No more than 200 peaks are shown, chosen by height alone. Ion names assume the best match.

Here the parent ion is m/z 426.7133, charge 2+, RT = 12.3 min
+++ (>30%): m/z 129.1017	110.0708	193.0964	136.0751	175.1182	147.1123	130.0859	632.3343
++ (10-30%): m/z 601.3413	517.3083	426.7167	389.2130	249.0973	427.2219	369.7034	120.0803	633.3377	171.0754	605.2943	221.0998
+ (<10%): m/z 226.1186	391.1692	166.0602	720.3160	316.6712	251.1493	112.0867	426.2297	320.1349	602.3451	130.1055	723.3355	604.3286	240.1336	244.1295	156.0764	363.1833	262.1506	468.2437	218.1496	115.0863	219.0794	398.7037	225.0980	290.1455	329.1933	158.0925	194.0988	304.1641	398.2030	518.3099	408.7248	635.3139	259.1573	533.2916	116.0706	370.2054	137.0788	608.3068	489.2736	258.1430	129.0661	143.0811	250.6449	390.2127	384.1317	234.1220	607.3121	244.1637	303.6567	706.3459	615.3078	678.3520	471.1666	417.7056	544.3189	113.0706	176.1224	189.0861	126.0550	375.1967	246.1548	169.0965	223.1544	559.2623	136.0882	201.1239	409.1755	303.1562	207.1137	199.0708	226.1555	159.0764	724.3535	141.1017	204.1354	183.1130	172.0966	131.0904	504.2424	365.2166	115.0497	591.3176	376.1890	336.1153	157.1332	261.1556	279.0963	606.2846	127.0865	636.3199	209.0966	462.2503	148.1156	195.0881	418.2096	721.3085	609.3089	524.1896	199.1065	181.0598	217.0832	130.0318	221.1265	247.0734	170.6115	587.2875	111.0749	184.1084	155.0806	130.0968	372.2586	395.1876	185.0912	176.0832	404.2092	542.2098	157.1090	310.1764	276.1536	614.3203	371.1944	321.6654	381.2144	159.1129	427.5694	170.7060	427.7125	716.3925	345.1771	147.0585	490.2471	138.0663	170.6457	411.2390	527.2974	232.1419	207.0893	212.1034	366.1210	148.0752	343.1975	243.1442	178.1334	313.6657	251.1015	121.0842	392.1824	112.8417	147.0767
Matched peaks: y1 175.1182, y2 290.1455, y3 389.2130, y4 517.3083, y4(2+) 259.1573, y5 632.3343, y5(2+) 316.6712, y6(2+) 398.2030, b3 336.1153, y1-18 157.1090, y1-17 158.0925, y4-17(2+) 250.6449, y5-18 614.3203, y5-17 615.3078, a2 193.0964, precursor-18(2+) 417.7056, int DKV 343.1975, imm(R-17) 112.0867, imm(Y) 136.0751, imm(Y) 13C 137.0788, y1 13C 176.1224, a2 13C 194.0988, y3 13C 390.2127, precursor-18(2+) 13C 418.2096, y4 13C 518.3099, y5 13C 633.3377
Peptide matches: {"GYDKVDR": "90%"}
Modified residues: none
Molecular formula: C36H57N11O13
Matched intensity: 29%
Bonds covered: 6 of 6
Precursor neutral mass: 851.412 Da
Probable second peptide in the scan: (-17.03)-QHAAVSEK (2+, m/z 426.71): y1 147.1123, b2 249.0973, y2 276.1536, b3 320.1349, y3 363.1833, b4 391.1692, y5 533.2916, y6 604.3286

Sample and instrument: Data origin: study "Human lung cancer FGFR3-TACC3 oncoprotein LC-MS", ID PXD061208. The sample material stems from Homo sapiens. Recorded for this sample: strain: A549; material: cell lysate immunoprecipitate; genotype: FGFR3 overexpression; extract: anti-FLAG immunoprecipitation. The digestion used trypsin. MS2 spectra: HCD, acquired on Orbitrap Exploris 480.